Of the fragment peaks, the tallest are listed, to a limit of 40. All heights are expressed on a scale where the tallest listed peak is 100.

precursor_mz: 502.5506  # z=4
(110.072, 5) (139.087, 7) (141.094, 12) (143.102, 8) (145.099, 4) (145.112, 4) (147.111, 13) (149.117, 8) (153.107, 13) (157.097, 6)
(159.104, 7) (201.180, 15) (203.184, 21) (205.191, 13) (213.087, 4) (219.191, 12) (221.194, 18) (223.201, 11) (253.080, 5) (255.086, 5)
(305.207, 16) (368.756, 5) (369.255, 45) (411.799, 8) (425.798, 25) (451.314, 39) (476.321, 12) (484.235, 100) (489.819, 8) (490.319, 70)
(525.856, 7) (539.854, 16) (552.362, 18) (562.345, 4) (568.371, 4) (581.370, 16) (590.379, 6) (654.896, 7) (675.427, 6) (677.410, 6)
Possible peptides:
1) [+304.2054]-K[+304.2054]LEVTEM[+15.9949]TK[+304.2054]	99%
Mods: an iTRAQ 8-plex tag on the N-terminus, an iTRAQ 8-plex tag on K1, oxidation on M7 and an iTRAQ 8-plex tag on K9 | Monoisotopic mass: 2006.1850 Da | Precursor error: -5.8 ppm | Matched intensity: 43% | Bonds covered: 8 of 8 | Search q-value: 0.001 | Neutral mass: 2006.173 Da | Order not shown by the fragments: none
Fragment assignments:
ion	m/z
tag ion	305.207
b1^2	369.255
b2^2	425.798
y1	451.314
b3^2	490.319
b4^2	539.854
y2	552.362
b5-H2O^2	581.370
b5^2	590.379
b6^2	654.896

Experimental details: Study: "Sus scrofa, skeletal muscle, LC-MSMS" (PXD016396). Sample from Sus scrofa domesticus. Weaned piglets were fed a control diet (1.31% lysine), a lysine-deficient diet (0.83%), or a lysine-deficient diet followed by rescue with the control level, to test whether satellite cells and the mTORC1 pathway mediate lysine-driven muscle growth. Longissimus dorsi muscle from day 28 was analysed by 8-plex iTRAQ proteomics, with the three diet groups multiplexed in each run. Recorded for this sample: run type: fraction series; strain: Duroc x Landrace x Large White crossbred; material: longissimus dorsi skeletal muscle; multiplexed diets: control (1.31% lysine), lysine deficiency (0.83% lysine), lysine rescue, pooled reference; fraction: 10. The digest was prepared with trypsin. For these measurements the instrument was Orbitrap Fusion and fragmentation was done by HCD.